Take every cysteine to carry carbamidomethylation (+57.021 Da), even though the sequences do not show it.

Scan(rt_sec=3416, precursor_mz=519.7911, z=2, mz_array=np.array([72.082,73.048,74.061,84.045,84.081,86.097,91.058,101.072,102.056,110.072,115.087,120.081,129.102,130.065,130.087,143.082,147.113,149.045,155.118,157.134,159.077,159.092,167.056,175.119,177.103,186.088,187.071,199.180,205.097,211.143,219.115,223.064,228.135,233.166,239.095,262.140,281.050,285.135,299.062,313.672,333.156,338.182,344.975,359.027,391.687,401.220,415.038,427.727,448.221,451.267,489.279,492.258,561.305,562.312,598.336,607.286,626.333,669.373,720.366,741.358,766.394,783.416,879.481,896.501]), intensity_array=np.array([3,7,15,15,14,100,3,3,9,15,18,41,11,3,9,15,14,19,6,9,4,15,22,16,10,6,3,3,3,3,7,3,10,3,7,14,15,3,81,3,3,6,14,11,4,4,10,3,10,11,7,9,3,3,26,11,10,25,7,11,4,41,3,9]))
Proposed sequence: AALNAFLYR
Match confidence: 0.99
Modified residues: none | Monoisotopic mass: 1037.5658 Da | Precursor mass error: +1.8 ppm | Intensity explained: 39% | Backbone bonds with an ion: 7 of 8 | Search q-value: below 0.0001 | Source protein: ATPase family AAA domain-containing protein 3A homolog (bor, Q9VEX6) | Protein positions: 437-445 | Residues whose order the peaks leave open: none
Matched peaks: 86.097 (L/I immonium); 115.087 (a2); 120.081 (F immonium); 143.082 (b2); 175.119 (y1); 333.156 (internal NAF); 338.182 (y2); 451.267 (y3); 598.336 (y4); 669.373 (y5); 766.394 (y6-NH3); 783.416 (y6); 879.481 (y7-NH3); 896.501 (y7)

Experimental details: The sample was taken from Drosophila melanogaster. Experimental condition: material: flight muscle. The peptides come from proteins digested with trypsin. Instrument: Q Exactive HF, HCD.